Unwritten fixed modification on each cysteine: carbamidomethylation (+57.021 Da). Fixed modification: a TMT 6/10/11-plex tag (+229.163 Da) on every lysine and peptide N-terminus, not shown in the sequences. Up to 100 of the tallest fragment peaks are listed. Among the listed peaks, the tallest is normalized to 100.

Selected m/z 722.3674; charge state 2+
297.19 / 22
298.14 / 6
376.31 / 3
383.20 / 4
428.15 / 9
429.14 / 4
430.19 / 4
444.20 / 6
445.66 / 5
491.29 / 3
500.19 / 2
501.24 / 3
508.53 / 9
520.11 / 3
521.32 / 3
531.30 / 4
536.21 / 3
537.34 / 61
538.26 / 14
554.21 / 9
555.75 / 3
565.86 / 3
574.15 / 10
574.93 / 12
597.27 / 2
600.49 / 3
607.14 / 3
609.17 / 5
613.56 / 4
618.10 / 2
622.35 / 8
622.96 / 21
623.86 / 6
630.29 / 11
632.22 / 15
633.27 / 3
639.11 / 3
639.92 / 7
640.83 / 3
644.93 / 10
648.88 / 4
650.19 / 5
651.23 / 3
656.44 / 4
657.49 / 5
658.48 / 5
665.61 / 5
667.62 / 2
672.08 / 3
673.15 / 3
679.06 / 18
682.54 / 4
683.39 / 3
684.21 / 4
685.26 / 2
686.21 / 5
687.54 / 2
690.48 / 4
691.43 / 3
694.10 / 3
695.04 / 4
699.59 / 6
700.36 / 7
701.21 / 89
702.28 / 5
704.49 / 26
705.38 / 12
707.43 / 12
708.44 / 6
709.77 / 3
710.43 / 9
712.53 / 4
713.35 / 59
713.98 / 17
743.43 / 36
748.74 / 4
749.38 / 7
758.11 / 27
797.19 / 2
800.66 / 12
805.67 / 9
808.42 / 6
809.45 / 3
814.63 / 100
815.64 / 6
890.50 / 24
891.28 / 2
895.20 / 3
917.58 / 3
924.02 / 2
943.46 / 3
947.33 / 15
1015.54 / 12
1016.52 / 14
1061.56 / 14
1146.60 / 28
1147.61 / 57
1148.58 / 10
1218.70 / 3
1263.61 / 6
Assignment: TVAEIFGNSNY
P(correct): 99%
Mods: only the fixed ones
Molecular formula: C62[13C]4H99N14[15N]O21
Monoisotopic mass: 1442.7244 Da
Error: -2.9 ppm
Backbone bonds with an ion: 6 of 10
Precursor neutral mass: 1442.720 Da
Termini: one end was not made by the enzyme
Interpreted peaks: y3 (383.20) | b3 (501.24) | y5-H2O (536.21) | y5 (554.21) | b4 (630.29) | y6-NH3 (684.21) | y6-NH3+i (685.26) | y6 (701.21) | y6+i (702.28) | parent-H2O(2+) (713.35) | b5 (743.43) | y7 (814.63) | y7+i (815.64) | b6 (890.50) | y8 (943.46) | b7 (947.33) | b8 (1061.56)

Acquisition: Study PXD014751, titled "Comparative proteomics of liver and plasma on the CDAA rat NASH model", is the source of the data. This sample is of Rattus norvegicus origin. Conditions of this sample: strain: Han Wistar (RjHan:WI); time: 12 weeks on diet; diet: CDAA and CSAA animals mixed in one TMT plex. The peptides result from digestion with trypsin. The measurements used Orbitrap Fusion Lumos as the mass spectrometer and CID for fragmentation. MS2 resolution: low (0.5 m/z tolerance).